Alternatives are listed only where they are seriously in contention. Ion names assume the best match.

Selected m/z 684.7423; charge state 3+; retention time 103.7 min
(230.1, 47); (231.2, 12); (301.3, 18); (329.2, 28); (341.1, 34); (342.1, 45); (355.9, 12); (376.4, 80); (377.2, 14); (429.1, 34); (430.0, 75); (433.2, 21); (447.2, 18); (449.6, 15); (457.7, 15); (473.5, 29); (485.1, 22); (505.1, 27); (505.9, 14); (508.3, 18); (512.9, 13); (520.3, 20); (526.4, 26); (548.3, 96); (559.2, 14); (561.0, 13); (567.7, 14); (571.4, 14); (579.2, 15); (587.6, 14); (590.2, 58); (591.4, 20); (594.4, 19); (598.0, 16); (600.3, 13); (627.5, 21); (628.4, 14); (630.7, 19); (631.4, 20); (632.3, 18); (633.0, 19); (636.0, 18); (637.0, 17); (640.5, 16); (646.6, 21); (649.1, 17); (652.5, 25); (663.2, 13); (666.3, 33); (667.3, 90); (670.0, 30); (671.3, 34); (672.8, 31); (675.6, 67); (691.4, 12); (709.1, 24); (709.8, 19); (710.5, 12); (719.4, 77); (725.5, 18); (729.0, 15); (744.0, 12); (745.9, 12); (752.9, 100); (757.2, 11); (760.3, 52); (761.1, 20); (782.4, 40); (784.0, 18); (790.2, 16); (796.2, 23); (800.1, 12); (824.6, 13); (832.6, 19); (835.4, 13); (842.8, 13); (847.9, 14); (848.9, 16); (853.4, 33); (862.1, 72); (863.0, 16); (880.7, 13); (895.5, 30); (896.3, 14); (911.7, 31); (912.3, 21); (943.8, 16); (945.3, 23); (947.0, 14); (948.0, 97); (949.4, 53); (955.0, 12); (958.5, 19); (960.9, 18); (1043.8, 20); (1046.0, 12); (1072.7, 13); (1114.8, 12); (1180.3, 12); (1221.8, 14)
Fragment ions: 376.4 is y1 +K(+229.16); 447.2 is y2 +A; 548.3 is y3 +T; 782.4 is y5 +PD(+21.98); 895.5 is y6 +L; 667.3 is y10++; 329.2 is b1 +(+229.16)-V; 590.2 is b3 +FN; 719.4 is b4 +E; 636.0 is b9++; 752.9 is b11++ +PD(+21.98); 675.6 is b10-H2O++; 691.4 is a4; 377.2 is y1 isotope; 591.4 is b3 isotope
Possible peptides:
#1 (+229.16)-VFNELLVLLPDTAK(+229.16) + a sodium ion in place of a proton (+21.982 Da) (site open)	0.90
Protein: E3 ubiquitin-protein ligase ZNF598 (ZNF598, Q86UK7)
Protein positions: 810-823
Taxon: Homo sapiens
Observed mass: 2051.205 Da

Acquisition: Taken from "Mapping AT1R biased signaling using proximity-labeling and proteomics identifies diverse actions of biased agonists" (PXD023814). Taxonomy: Homo sapiens. The protease used was trypsin. Ion dissociation was performed by CID. Low-resolution MS/MS; allow 0.5 m/z on fragment masses.